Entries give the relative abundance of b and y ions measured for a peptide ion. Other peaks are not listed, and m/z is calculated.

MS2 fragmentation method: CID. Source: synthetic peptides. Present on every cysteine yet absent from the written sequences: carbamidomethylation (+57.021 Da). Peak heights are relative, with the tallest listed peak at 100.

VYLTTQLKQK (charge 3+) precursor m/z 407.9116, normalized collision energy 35
263.139 30 b2
373.232 3 y6²⁺
376.223 3 b3
423.756 25 y7²⁺
480.298 100 y8²⁺
561.830 53 y9²⁺

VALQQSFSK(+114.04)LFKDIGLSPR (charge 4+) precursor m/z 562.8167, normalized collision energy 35
171.113 3 b2
272.172 2 y2
284.197 2 b3
359.204 9 y3
412.255 1 b4
443.261 3 y8²⁺
463.273 2 y11³⁺
472.288 7 y4
492.284 6 y12³⁺
497.949 3 b12³⁺
516.795 7 y9²⁺
529.309 21 y5
536.291 3 b13³⁺
540.314 3 b5
541.307 4 y13³⁺
552.296 2 b9²⁺
573.338 5 y10²⁺
592.993 3 b15³⁺
608.838 3 b10²⁺
613.004 4 y15³⁺
627.346 2 b6
630.688 7 b16³⁺
642.393 2 y6
655.690 7 y16³⁺
659.698 2 b17³⁺
682.372 3 b11²⁺
693.385 100 y17³⁺
717.064 33 y18³⁺
737.922 5 y12²⁺
746.420 1 b12²⁺
757.420 3 y7
774.414 2 b7
803.933 7 b13²⁺
811.457 3 y13²⁺
854.973 4 y14²⁺
860.475 6 b14²⁺
861.446 1 b8
888.986 2 b15²⁺
919.002 9 y15²⁺

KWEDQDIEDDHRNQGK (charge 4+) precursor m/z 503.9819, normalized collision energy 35
201.450 2 y5³⁺
247.137 1 y6³⁺
315.182 4 b2
323.821 2 y8³⁺
344.158 6 b5²⁺
366.836 4 y9³⁺
370.202 26 y6²⁺
401.672 14 b6²⁺
404.530 35 y10³⁺
427.715 7 y7²⁺
442.873 14 y11³⁺
444.224 23 b3
458.214 3 b7²⁺
471.197 2 b11³⁺
485.228 18 y8²⁺
523.901 5 y13³⁺
549.750 100 y9²⁺
559.251 13 b4
561.245 4 b13³⁺
606.292 37 y10²⁺
622.938 8 b15³⁺
628.942 33 y15³⁺
637.762 1 b10²⁺
663.805 82 y11²⁺
687.310 6 b5
739.396 2 y6
784.342 3 b12²⁺
785.348 12 y13²⁺
802.337 43 b6
915.421 2 b7

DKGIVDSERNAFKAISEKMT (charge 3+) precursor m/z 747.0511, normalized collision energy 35
244.129 3 b2
251.106 5 y2
379.201 3 y3
414.235 6 b4
454.250 2 y8²⁺
500.757 3 b9²⁺
508.244 3 y4
513.303 5 b5
527.784 5 y9²⁺
557.778 3 b10²⁺
593.297 6 b11²⁺
595.276 8 y5
620.324 5 y11²⁺
628.330 19 b6
666.831 14 b12²⁺
698.374 12 y12²⁺
708.360 100 y6
715.362 9 b7
730.878 20 b13²⁺
766.397 11 b14²⁺
779.397 11 y7
806.412 27 y14²⁺
822.939 20 b15²⁺
844.405 8 b8
863.925 20 y15²⁺
866.455 5 b16²⁺
907.492 6 y8
913.459 48 y16²⁺
930.976 27 b17²⁺
970.001 11 y17²⁺
995.024 70 b18²⁺
998.512 83 y18²⁺
1000.506 6 b9
1054.560 2 y9
1060.544 9 b19²⁺
1114.549 2 b10
1185.586 2 b11
1332.654 2 b12

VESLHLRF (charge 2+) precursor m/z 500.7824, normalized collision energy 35
166.086 22 y1
229.118 27 b2
286.669 18 y4²⁺
316.150 14 b3
322.187 16 y2
343.211 4 y5²⁺
386.727 100 y6²⁺
418.243 84 b7²⁺
429.234 4 b4
435.271 29 y3
451.248 29 y7²⁺
566.293 12 b5
572.330 51 y4
679.377 10 b6
685.414 12 y5
772.446 71 y6
835.478 8 b7
901.489 6 y7

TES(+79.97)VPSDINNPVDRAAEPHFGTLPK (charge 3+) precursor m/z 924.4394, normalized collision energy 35
400.227 1 y7²⁺
448.753 1 y8²⁺
662.387 4 y6
719.875 1 y13²⁺
769.410 3 y14²⁺
799.446 1 y7
817.936 4 y15²⁺
873.888 2 b16²⁺
874.958 7 y16²⁺
896.499 9 y8
988.521 4 y18²⁺
1025.542 2 y9
1046.035 1 y19²⁺
1089.551 3 y20²⁺
1129.000 5 b20²⁺
1138.077 100 y21²⁺
1187.611 4 y22²⁺
1264.576 1 b23²⁺
1271.110 2 y23²⁺

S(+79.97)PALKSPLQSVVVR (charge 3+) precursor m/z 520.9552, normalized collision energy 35
175.119 5 y1
187.132 1 y3²⁺
265.058 4 b2
274.187 7 y2
280.182 6 y5²⁺
332.657 3 b6²⁺
336.096 10 b3
344.211 8 y6²⁺
373.256 61 y3
381.183 5 b7²⁺
400.753 2 y7²⁺
437.725 10 b8²⁺
449.180 17 b4
472.324 100 y4
492.795 44 y9²⁺
501.755 69 b9²⁺
545.271 9 b10²⁺
556.843 60 y10²⁺
559.356 55 y5
577.275 8 b5
594.805 30 b11²⁺
613.385 57 y11²⁺
644.339 9 b12²⁺
648.904 14 y12²⁺
664.307 7 b6
687.415 23 y6
693.873 2 b13²⁺
697.430 2 y13²⁺
761.359 1 b7
800.499 3 y7
874.443 8 b8
1002.502 1 b9

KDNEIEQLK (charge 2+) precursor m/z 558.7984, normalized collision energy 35
244.129 11 b2
259.153 1 y4²⁺
260.197 12 y2
300.653 1 b5²⁺
358.172 3 b3
365.174 2 b6²⁺
388.255 20 y3
429.204 33 b7²⁺
485.746 6 b8²⁺
487.215 10 b4
494.751 6 y8²⁺
517.298 29 y4
600.299 12 b5
630.382 32 y5
729.341 19 b6
759.425 12 y6
857.400 28 b7
873.468 43 y7
970.484 37 b8
988.495 100 y8

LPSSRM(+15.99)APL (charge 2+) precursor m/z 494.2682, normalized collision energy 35
211.144 5 b2
229.155 18 y2
298.176 1 b3
380.195 10 b7²⁺
389.200 4 y7²⁺
428.721 18 b8²⁺
437.726 100 y8²⁺
688.345 2 b6
690.360 3 y6
759.382 22 b7
777.392 17 y7
874.445 3 y8